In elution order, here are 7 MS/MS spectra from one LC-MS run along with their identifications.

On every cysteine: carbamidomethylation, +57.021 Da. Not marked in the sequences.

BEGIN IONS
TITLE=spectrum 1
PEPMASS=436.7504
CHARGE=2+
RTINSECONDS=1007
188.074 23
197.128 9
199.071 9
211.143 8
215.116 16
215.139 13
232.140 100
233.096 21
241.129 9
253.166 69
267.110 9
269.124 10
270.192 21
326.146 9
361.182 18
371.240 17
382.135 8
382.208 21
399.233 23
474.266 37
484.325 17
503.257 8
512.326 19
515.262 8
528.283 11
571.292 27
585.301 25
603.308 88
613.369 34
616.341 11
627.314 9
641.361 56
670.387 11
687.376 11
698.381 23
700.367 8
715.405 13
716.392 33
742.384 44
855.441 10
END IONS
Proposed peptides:
  LREIEGR 99%
Mods: none | Elemental formula: C36H65N13O12 | Calculated mass: 871.4876 Da | Mass error: -1.5 ppm | Explained intensity: 66% | Bond coverage: 5 of 6 | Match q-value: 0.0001 | Taxon: Leishmania mexicana
Matched peaks: 215.116 [y2-NH3], 232.140 [y2], 253.166 [b2-NH3], 270.192 [b2], 361.182 [y3], 371.240 [a3], 382.208 [b3-NH3], 399.233 [b3], 474.266 [y4], 585.301 [y5-H2O], 603.308 [y5], 613.369 [a5], 641.361 [b5], 670.387 [a6], 698.381 [b6], 742.384 [y6-NH3]

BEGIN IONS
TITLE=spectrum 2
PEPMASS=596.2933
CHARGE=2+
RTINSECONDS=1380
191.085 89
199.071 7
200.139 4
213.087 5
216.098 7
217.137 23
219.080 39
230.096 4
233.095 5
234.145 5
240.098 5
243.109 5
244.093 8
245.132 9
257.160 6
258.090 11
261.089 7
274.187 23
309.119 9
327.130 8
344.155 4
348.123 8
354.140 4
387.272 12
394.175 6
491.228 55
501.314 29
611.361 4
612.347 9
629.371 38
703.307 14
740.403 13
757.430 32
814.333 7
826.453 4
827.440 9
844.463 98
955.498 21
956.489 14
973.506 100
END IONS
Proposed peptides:
  SMESQQNIVR 99%
Mods: none | Elemental formula: C47H82N16O18S | Calculated mass: 1190.5714 Da | Mass error: +0.6 ppm | Explained intensity: 73% | Bond coverage: 7 of 9 | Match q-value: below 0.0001 | Taxon: Leishmania mexicana
Matched peaks: 191.085 [a2], 216.098 [internal-SQ], 219.080 [b2], 233.095 [internal-ME-CO], 243.109 [internal-QN], 257.160 [y2-NH3], 261.089 [internal-ME], 274.187 [y2], 344.155 [internal-SQQ], 348.123 [b3], 387.272 [y3], 501.314 [y4], 612.347 [y5-NH3], 629.371 [y5], 740.403 [y6-NH3], 757.430 [y6], 826.453 [y7-H2O], 827.440 [y7-NH3], 844.463 [y7], 955.498 [y8-H2O], 973.506 [y8]

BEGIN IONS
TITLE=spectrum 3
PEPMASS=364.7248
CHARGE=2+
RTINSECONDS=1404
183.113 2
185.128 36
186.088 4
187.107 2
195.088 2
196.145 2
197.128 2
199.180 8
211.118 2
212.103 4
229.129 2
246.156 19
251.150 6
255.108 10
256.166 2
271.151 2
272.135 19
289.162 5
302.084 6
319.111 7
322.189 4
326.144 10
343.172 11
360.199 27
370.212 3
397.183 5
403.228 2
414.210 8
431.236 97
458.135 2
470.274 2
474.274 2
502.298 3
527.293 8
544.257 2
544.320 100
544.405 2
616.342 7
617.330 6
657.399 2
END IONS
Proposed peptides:
  ALLAANR 99%
Mods: none | Elemental formula: C31H57N11O9 | Calculated mass: 727.4341 Da | Mass error: +1.3 ppm | Explained intensity: 72% | Bond coverage: 5 of 6 | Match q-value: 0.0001 | Taxon: Leishmania mexicana
Matched peaks: 185.128 [b2], 186.088 [internal-AN], 256.166 [internal-LAA], 271.151 [y2-H2O], 272.135 [y2-NH3], 289.162 [y2], 343.172 [y3-NH3], 360.199 [y3], 414.210 [y4-NH3], 431.236 [y4], 527.293 [y5-NH3], 544.320 [y5], 657.399 [y6]

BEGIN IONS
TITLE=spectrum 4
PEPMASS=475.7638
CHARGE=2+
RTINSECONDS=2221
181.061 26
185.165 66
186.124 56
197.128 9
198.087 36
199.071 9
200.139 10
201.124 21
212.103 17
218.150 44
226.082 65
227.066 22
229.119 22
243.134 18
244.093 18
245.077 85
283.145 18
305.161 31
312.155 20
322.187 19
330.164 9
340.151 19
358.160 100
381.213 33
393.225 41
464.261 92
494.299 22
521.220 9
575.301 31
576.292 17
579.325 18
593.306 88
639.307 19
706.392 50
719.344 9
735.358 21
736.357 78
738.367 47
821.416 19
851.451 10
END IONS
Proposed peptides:
  VLDELYAK 99%
Mods: none | Elemental formula: C44H71N9O14 | Calculated mass: 949.5120 Da | Mass error: +1.0 ppm | Explained intensity: 19% | Bond coverage: 5 of 7 | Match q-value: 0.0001 | Taxon: Leishmania mexicana
Matched peaks: 185.165 [a2], 200.139 [y2-H2O], 201.124 [y2-NH3], 218.150 [y2], 381.213 [y3], 494.299 [y4], 738.367 [y6], 851.451 [y7]
Likely co-fragmented peptide: QDIEAAFR, charge 2, m/z 475.24; its peaks: 244.093 [b2], 322.187 [y2], 393.225 [y3], 464.261 [y4], 593.306 [y5], 706.392 [y6], 821.416 [y7]

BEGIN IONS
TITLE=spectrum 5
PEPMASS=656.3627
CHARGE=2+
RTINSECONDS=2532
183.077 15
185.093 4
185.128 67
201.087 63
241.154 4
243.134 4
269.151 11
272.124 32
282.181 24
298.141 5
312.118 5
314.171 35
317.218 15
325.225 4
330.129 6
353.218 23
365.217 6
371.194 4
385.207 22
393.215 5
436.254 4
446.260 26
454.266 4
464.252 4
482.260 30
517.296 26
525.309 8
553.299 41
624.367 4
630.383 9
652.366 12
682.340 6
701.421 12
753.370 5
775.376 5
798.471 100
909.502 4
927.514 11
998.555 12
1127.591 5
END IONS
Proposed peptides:
  LAEAEPALAEAVK 99%
Mods: none | Elemental formula: C58H98N14O20 | Calculated mass: 1310.7082 Da | Mass error: +2.0 ppm | Explained intensity: 88% | Bond coverage: 9 of 12 | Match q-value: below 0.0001 | Taxon: Leishmania mexicana
Matched peaks: 183.077 [internal-AE-H2O], 185.128 [b2], 201.087 [internal-AE], 272.124 [internal-AEA], 282.181 [internal-PAL], 298.141 [internal-AEP], 312.118 [internal-EAE-H2O], 314.171 [b3], 317.218 [y3], 330.129 [internal-EAE], 353.218 [internal-PALA], 371.194 [internal-AEAV], 385.207 [b4], 446.260 [y4], 482.260 [internal-PALAE], 517.296 [y5], 553.299 [internal-PALAEA], 630.383 [y6], 682.340 [b7], 701.421 [y7], 798.471 [y8], 909.502 [y9-H2O], 927.514 [y9], 998.555 [y10], 1127.591 [y11]

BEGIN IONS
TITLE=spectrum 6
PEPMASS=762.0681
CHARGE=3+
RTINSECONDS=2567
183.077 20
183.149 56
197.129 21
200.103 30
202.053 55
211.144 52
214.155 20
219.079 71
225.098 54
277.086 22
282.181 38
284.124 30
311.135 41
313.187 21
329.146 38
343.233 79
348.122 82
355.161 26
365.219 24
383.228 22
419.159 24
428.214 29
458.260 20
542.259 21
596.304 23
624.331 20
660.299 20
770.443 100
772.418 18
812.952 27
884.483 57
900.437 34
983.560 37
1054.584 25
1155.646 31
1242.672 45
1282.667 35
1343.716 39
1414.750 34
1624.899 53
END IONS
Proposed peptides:
  AM(ox)EAQLPLATSTAVNPSKDPVK 99%
Mods: oxidation on M2 | Elemental formula: C98H166N26O34S | Calculated mass: 2283.1780 Da | Mass error: +1.9 ppm | Explained intensity: 81% | Bond coverage: 14 of 21 | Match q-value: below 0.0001 | Taxon: Leishmania mexicana
Matched peaks: 183.149 [internal-LP-CO], 197.129 [internal-PV], 200.103 [internal-AQ], 211.144 [internal-LP], 219.079 [b2], 277.086 [internal-M(ox)E], 282.181 [internal-PLA], 284.124 [b3-CH4SO], 311.135 [internal-EAQ-H2O], 313.187 [internal-AQL], 329.146 [internal-EAQ], 343.233 [y3], 348.122 [b3], 355.161 [b4-CH4SO], 383.228 [internal-PLAT], 419.159 [b4], 428.214 [internal-PSKD], 458.260 [y4], 596.304 [b6-CH4SO], 624.331 [internal-PSKDPV], 660.299 [b6], 770.443 [y7], 812.952 [y16++], 884.483 [y8], 983.560 [y9], 1054.584 [y10], 1155.646 [y11], 1242.672 [y12], 1343.716 [y13], 1414.750 [y14], 1624.899 [y16]

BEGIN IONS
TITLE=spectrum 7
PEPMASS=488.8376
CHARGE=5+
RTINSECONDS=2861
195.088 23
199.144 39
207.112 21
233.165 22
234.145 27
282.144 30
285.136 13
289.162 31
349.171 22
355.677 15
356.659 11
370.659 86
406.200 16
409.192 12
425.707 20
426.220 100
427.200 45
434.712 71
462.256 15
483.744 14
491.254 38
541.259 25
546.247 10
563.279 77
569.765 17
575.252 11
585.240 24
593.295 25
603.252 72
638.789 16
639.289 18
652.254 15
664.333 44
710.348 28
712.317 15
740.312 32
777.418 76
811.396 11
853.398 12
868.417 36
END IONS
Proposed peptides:
  HGSGTYHLLDGSSFIGTFHHNR 99%
Mods: none | Elemental formula: C108H154N34O32 | Calculated mass: 2439.1468 Da | Mass error: +2.0 ppm | Explained intensity: 71% | Bond coverage: 15 of 21 | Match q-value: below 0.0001 | Taxon: Leishmania mexicana
Matched peaks: 195.088 [b2], 282.144 [y4++], 285.136 [b8+++], 289.162 [y2], 355.677 [y5++], 370.659 [b7++], 406.200 [y6++], 409.192 [b12+++], 425.707 [y7-H2O++], 426.220 [y3], 427.200 [b8++], 434.712 [y7++], 483.744 [b9++], 491.254 [y8++], 541.259 [b10++], 546.247 [y4-NH3], 563.279 [y4], 569.765 [b11++], 585.240 [b6-H2O], 603.252 [b6], 710.348 [y5], 712.317 [a7], 740.312 [b7], 811.396 [y6], 853.398 [b8], 868.417 [y7]

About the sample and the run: The specimen is from Leishmania mexicana MHOM/GT/2001/U1103. Conditions of this sample: strain: MHOM/GT/2001/U1103 Cas9 T7; material: flagellar skeletons (axonemes) of promastigotes; genotype: parental (Cas9 T7); extract: detergent- and salt-insoluble flagellar skeleton fraction. Cleaved with trypsin. The mass spectrometer used was Q Exactive, with HCD as the fragmentation method.